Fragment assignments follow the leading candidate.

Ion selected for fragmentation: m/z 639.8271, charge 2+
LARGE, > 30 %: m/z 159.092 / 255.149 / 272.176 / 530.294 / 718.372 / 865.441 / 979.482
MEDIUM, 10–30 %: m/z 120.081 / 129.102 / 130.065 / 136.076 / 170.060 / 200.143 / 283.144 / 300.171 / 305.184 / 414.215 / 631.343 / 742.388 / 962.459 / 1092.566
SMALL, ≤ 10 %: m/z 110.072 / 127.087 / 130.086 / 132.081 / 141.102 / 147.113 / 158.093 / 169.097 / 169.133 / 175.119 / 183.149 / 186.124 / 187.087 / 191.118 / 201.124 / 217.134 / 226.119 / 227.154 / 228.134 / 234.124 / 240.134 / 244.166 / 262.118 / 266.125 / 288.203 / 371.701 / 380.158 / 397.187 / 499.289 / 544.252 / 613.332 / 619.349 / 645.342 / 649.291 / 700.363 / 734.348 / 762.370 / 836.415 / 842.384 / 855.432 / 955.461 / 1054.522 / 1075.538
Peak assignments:
- y9, 979.48
- a2, 272.18
- y5, 530.29
- immonium W, 159.09
- y7, 718.37
- y8, 865.44
- y1-H2O, 129.10
- immonium F, 120.08
- b2, 300.17
- y6, 631.34
- y10, 1092.57
- b3, 414.22
- y3, 305.18
- y9-NH3, 962.46
- y1, 147.11
- internal-PQ, 226.12
- y6-H2O, 613.33
- internal-NF-CO, 234.12
- internal-LN, 228.13
- b3-NH3, 397.19
- internal-NF, 262.12
- y1-NH3, 130.09
- y7-H2O, 700.36
- y10-NH3, 1075.54
- y2-NH3, 201.12
- b4-NH3, 544.25
Candidate: WLNFSTPQSAK - 99%
Modified residues: none
Theoretical neutral mass: 1277.6404 Da
Precursor error: -0.6 ppm
Share of listed intensity explained: 64%
Backbone bonds with an ion: 8 of 10
From protein: Vasculin-like protein 1 (GPBP1L1, Q9HC44)
Position in protein: 10-20

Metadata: Sample organism: Homo sapiens. Ion dissociation was performed by HCD.